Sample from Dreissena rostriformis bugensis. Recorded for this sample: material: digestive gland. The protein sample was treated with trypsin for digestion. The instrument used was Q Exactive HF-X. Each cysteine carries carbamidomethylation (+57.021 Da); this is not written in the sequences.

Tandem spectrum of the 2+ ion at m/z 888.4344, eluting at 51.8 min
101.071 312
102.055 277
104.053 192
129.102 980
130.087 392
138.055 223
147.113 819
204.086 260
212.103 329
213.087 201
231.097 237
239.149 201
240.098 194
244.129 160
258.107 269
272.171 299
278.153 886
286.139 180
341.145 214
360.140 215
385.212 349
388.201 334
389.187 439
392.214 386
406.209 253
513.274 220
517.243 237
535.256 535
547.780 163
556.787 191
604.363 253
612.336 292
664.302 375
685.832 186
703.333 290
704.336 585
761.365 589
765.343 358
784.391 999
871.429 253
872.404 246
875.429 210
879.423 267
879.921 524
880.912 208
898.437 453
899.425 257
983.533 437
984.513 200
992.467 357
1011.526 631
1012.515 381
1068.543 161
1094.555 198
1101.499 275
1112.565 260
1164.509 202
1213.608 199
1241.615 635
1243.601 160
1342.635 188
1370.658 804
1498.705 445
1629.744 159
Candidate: VREQVGDNITEQ(+0.98)QMK (firm, 99%)
Modifications: deamidation on Q12 | Precursor mass error: +1.3 ppm | Matched intensity: 69% | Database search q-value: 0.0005 | Neutral mass: 1774.854 Da | Order not shown by the fragments: V1-E3, G6-D7
Annotated peaks: b7 at 784.391; y1-H2O at 129.102; y2 at 278.153; y1 at 147.113; b12 at 1370.658; b11 at 1241.615; b9 at 1011.526; y4 at 535.256; precursor-NH3^2 at 879.921; b8 at 898.437; b13 at 1498.705; y3-NH3 at 389.187; y1-NH3 at 130.087; y5 at 664.302; y6 at 765.343; y8 at 992.467; b3 at 385.212; y3-H2O at 388.201; Imm-Q at 101.071; b5 at 612.336; Imm-E at 102.055; internal EQ at 258.107; precursor-H2O^2 at 879.423; b10 at 1112.565; y3 at 406.209; internal TE at 231.097; y4-H2O at 517.243; b4 at 513.274; internal TEQ(+0.98) at 360.140; y10 at 1164.509; internal TE-H2O at 213.087; b2-NH3 at 239.149; a11 at 1213.608; b10-H2O at 1094.555; internal EQ-H2O at 240.098; Imm-M at 104.053; b10^2 at 556.787; b12^2 at 685.832; b10-H2O^2 at 547.780; b14 at 1629.744